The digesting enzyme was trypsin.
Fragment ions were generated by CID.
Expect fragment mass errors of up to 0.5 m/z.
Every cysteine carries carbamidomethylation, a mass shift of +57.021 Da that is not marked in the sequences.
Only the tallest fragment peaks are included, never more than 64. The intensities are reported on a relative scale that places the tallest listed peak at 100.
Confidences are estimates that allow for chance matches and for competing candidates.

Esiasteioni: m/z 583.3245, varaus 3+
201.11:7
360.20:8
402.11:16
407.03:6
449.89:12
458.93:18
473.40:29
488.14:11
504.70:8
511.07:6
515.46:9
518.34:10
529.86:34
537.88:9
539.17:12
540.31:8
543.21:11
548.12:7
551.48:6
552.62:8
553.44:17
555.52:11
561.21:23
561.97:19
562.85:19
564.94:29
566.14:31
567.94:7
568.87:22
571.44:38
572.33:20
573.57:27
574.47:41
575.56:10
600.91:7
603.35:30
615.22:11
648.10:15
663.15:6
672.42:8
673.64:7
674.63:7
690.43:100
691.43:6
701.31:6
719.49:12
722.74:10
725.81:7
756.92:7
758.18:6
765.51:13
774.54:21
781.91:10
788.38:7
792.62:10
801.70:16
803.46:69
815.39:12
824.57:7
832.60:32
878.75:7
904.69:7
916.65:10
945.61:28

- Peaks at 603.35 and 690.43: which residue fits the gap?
  The observed gap, 87.08, agrees with the residue mass of serine (S), 87.03.

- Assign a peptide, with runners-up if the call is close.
  VTEAFK[+43.0058]IILSDQNVK
Estimated probability: 90%

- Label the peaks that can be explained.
  y6 at 690.43, y7 at 803.46, b9(2+) at 529.86, b7 at 832.60, y5 at 603.35, b8(2+) at 473.40, b8 at 945.61, b10(2+) at 573.57, y13(2+) at 774.54, y8(2+) at 458.93, b14(2+) at 801.70, y13-H2O(2+) at 765.51, b6 at 719.49, b14-H2O(2+) at 792.62, y8 at 916.65, y9(2+) at 515.46, y6-H2O at 672.42, b2 at 201.11, y10(2+) at 600.91

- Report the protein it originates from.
  Succinate--CoA ligase [ADP-forming] subunit beta (sucC, P80886), residues 298 to 312.

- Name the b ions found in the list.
  b2, b6, b7, b8, b9, b10 and b14.

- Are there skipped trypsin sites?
  Count: 0.